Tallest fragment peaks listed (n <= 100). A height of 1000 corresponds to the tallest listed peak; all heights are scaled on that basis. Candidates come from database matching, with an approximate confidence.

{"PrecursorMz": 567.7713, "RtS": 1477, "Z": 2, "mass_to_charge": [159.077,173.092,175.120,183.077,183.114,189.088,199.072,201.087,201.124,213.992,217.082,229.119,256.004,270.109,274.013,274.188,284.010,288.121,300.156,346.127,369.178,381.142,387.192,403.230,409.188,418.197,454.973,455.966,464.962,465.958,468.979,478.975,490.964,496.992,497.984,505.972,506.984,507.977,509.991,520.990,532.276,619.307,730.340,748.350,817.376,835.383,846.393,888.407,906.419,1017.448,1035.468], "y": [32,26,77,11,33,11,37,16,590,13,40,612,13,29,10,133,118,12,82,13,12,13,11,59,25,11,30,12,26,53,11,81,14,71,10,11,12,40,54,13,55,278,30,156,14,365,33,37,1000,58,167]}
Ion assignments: y1 +R = 175.120; y2 +V = 274.188; y3 +E = 403.230; y4 +E = 532.276; y5 +S = 619.307; y6 +E = 748.350; y7 +S = 835.383; y7 2+ = 418.197; y8 +A = 906.419; y9 +E = 1035.468; b2 +VE = 229.119; b3 +A = 300.156; b4 +S = 387.192; y6-H2O = 730.340; y7-H2O = 817.376; y7-H2O 2+ = 409.188; y8-H2O = 888.407; y9-H2O = 1017.448; b4-H2O = 369.178; a2 = 201.124; int. AS = 159.077; int. EA-CO = 173.092; int. EA-H2O = 183.077; int. SE-CO = 189.088; int. SE-H2O = 199.072; int. EA = 201.087; int. SE = 217.082; int. EAS-H2O = 270.109; int. EAS = 288.121; int. ESE = 346.127
Hits:
1. VEASESEEVR (firm)
Modifications: none
Error: +7.0 ppm
Explained intensity: 86%
Bond coverage: 9 of 9
Protein's organism: Homo sapiens
Order not shown by the fragments: none

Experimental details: Organism: Homo sapiens. The peptide ions were fragmented by HCD.